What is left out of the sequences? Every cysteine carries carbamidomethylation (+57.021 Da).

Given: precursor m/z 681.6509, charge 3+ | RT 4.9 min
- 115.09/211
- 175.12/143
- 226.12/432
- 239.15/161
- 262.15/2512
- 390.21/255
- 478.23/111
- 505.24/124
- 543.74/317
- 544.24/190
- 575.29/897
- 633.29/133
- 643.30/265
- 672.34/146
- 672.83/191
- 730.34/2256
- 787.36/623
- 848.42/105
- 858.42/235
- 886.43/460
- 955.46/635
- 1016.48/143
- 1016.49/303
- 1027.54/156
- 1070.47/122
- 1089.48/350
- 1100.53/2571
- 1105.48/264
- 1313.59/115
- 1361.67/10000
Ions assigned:
ion	m/z
y_1	175.12
y_2	262.15
y_4	390.21
y_5	505.24
y_6	633.29
y_8	858.42
y_9	955.46
y_9^2	478.23
y_10	1070.47
b_4	544.24
b_5	643.30
b_6	730.34
b_7	787.36
b_8	886.43
b_12	1313.59
Top candidate: REEEVSGVSDPQPQDAGSR - near certain
Theoretical neutral mass: 2041.9301 Da | Cleavages seen: 14 of 18 | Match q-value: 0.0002 | Order not shown by the fragments: R1-E4, A16-G17

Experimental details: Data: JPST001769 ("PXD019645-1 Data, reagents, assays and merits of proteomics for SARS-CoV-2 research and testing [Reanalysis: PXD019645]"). The data also served to build spectral libraries for DIA and PRM assays of SARS-CoV-2 proteins. Proteins were digested with trypsin. Data acquired on Orbitrap Fusion Lumos.